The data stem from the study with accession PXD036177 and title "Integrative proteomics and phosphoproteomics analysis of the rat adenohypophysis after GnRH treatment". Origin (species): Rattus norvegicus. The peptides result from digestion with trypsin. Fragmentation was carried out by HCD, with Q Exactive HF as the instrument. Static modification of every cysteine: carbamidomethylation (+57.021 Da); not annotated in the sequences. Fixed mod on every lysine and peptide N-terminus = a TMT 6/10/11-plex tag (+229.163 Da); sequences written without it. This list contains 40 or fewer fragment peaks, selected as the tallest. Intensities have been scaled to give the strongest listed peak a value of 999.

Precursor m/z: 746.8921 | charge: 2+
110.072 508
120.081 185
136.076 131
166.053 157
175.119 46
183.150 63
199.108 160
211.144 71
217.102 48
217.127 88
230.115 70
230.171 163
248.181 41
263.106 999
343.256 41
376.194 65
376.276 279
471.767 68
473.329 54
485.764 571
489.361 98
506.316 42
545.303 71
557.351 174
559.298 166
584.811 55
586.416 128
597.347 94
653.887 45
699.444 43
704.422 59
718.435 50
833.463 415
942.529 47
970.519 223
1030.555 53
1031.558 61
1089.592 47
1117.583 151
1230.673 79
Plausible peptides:
1) VLDFEHFLPM(+15.99) (good, 95%)
Modifications: oxidation on M10
Elemental formula: C68[13C]4H106N13[15N]O18S
Theoretical neutral mass: 1491.7635 Da
Error: +4.1 ppm
Neutral mass: 1491.770 Da
Specificity: one end was not made by the enzyme
Residues whose order the peaks leave open: V1-D3
Annotated peaks:
mz,ion
263.106,y2
485.764,b6^2+
110.072,H immonium
833.463,b5
970.519,b6
120.081,F immonium
557.351,b3
559.298,b7^2+
230.171,intact tag
199.108,y2-64
166.053,y1
1117.583,b7
1230.673,b8
211.144,internal-LP
376.194,y3
183.150,internal-LP-28
704.422,b4
1089.592,a7
942.529,a6